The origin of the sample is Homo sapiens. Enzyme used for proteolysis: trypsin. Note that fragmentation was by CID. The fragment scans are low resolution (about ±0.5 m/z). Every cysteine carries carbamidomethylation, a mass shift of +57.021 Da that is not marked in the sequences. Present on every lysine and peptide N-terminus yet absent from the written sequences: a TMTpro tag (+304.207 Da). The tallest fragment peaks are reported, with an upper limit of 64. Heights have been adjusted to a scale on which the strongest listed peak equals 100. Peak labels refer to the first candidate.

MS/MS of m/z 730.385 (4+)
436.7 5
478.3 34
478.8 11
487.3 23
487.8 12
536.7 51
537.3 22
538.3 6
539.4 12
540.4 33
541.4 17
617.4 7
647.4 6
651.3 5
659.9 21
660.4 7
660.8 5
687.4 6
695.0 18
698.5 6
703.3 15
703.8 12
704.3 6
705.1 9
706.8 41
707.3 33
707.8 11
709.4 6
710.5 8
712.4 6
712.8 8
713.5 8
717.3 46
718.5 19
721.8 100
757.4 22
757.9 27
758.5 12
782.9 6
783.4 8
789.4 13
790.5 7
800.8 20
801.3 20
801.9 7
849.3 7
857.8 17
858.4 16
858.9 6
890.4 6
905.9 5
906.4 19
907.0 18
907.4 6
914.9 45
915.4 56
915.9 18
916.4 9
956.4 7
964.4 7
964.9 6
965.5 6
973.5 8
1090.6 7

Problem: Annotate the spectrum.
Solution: 647.4: b_4, 659.9: b_11++, 703.3: b_12++, 706.8: y_10++, 757.9: y_11++, 789.4: b_6, 790.5: b_6 isotope, 800.8: y_12++, 857.8: y_13++, 890.4: b_7, 915.4: y_14++, 964.4: y_15++, 973.5: b_8-H2O, 1090.6: b_9

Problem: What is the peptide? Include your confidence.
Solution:
1. IGGDAATTVNNSTPDFGFGGQKR	0.99

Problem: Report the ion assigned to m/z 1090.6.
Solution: m/z 1090.6 represents b_9, namely the first 9 residues (IGGDAATTV), charge 1+.

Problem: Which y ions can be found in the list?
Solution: y10, y11, y12, y13, y14 and y15.